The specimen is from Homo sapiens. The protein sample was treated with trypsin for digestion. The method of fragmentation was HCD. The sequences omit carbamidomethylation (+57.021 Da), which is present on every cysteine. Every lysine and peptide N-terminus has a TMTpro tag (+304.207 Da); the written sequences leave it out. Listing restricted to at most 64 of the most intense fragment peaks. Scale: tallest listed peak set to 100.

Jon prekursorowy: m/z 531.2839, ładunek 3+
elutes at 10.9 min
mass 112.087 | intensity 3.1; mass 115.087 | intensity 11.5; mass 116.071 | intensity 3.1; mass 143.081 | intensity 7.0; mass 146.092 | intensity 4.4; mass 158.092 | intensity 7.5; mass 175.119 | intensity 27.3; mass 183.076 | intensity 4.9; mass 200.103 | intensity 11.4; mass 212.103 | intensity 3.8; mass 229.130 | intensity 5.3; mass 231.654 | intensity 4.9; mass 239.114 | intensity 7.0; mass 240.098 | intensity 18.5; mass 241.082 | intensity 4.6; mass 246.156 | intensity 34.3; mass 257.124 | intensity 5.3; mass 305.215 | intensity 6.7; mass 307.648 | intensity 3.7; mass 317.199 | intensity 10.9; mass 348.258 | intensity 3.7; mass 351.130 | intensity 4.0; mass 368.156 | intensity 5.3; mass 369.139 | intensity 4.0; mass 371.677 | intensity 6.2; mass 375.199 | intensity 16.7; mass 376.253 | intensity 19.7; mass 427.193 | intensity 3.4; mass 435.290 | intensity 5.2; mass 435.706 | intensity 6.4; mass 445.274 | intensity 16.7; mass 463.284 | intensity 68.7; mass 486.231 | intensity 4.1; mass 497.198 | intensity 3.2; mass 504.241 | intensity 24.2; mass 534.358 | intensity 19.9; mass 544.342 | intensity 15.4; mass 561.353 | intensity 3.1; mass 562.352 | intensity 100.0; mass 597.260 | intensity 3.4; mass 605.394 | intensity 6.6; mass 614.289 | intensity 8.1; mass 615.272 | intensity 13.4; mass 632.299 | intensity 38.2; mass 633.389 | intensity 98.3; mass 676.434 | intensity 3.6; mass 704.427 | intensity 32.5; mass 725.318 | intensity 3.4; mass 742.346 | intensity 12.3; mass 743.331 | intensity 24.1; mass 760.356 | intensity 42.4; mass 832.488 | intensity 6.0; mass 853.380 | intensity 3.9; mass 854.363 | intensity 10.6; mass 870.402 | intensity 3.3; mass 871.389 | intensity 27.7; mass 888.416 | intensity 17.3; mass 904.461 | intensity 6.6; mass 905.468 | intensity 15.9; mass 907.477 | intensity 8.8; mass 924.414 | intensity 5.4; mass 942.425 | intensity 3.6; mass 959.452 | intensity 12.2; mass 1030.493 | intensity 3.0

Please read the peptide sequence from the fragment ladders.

A neutral mass of 1590.830 Da follows from the precursor at m/z 531.2839 with charge 3+.

y series, C-terminal residue first, counted from water plus a proton (19.018):
y1 175.119: +156.101 = R
y2 246.156: +71.037 = A
y3 375.199: +129.043 = E
y4 504.241: +129.042 = E
y5 632.299: +128.058 = Q
y6 760.356: +128.057 = Q
y7 888.416: +128.060 = Q
y8 959.452: +71.036 = A
y9 1030.493: +71.041 = A
Last y ion to whole peptide (MH+): 561.34 = a gap (could be R + T, after taking off the terminal +304.21, in either order)

Here is the b series, read from the N-terminus and starting from a proton (1.007):
b1 376.253: +375.246 = A with the terminal +304.21
b2 463.284: +87.031 = S
b3 562.352: +99.068 = V
b4 633.389: +71.037 = A
b5 704.427: +71.038 = A
b6 832.488: +128.061 = Q

Match = ASVAAQQQEEAR, mass (calc.) = 1590.829 Da.

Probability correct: 0.99
Fragment matches: {"imm(R-NH3)": 112.087, "AA-CO internal": 115.087, "AA internal": 143.081, "y1-NH3": 158.092, "y1": 175.119, "AQ internal": 200.103, "y2-NH3": 229.130, "y2": 246.156, "QQ internal": 257.124, "whole tag": 305.215, "y5-H2O^2": 307.648, "a1": 348.258, "y6-H2O^2": 371.677, "y3": 375.199, "b1": 376.253, "a2": 435.290, "y7-H2O^2": 435.706, "b2-H2O": 445.274, "b2": 463.284, "y4-H2O": 486.231, "y4": 504.241, "a3": 534.358, "b3-H2O": 544.342, "b3": 562.352, "a4": 605.394, "y5-H2O": 614.289, "y5-NH3": 615.272, "y5": 632.299, "b4": 633.389, "a5": 676.434, "b5": 704.427, "y6-H2O": 742.346, "y6-NH3": 743.331, "y6": 760.356, "b6": 832.488, "y7-H2O": 870.402, "y7-NH3": 871.389, "y7": 888.416, "y8-NH3": 942.425, "y8": 959.452, "y9": 1030.493}